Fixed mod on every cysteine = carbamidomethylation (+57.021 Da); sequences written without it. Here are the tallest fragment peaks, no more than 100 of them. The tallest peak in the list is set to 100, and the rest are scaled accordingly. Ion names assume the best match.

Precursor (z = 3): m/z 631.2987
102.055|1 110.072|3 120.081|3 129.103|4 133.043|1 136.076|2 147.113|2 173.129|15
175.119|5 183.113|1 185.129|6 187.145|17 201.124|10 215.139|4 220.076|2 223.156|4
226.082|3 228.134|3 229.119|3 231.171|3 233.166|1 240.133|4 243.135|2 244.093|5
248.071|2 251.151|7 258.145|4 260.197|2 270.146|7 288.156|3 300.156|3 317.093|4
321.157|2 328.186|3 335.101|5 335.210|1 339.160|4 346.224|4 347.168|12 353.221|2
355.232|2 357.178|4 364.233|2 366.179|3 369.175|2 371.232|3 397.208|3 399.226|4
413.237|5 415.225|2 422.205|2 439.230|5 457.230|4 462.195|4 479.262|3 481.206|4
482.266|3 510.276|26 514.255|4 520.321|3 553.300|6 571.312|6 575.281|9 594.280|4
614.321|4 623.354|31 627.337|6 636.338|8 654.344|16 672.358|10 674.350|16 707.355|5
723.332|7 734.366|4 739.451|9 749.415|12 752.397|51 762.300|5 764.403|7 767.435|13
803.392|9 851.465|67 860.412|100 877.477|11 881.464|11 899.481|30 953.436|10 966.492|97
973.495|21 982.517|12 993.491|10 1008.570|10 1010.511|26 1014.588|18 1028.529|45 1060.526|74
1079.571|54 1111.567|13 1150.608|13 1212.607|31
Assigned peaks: 147.113: y1 +K | 260.197: y2 +I | 187.145: y3^2 +L | 982.517: y8 | 1111.567: y9 +E | 1212.607: y10 +T | 215.139: b2 +TL | 129.103: y1-18 | 102.055: imm E | 110.072: imm H | 133.043: imm C(cam)
Interpretation: TLCSSMTEEDIDHLIK
Estimated probability: 90%
Monoisotopic mass: 1890.8703 Da | Precursor error: +2.1 ppm | Intensity explained: 8% | Bonds covered: 7 of 15 | From protein: Calmodulin (BN1205_106470, B9PZ33) | Species: Toxoplasma gondii | Order not shown by the fragments: T1-L2, C3-M6, E9-H13
Likely co-fragmented peptide: EKLEATINELV [z=2] - 231.171: y2 | 258.145: b2 | 371.232: b3 | 571.312: b5 | 672.358: b6 | 899.481: b8 | 1028.529: b9

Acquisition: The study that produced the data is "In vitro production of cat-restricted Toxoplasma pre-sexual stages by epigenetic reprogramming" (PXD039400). Organisms in this study: Homo sapiens and Toxoplasma gondii RH. Digest: trypsin. The peptides were measured on Q Exactive HF.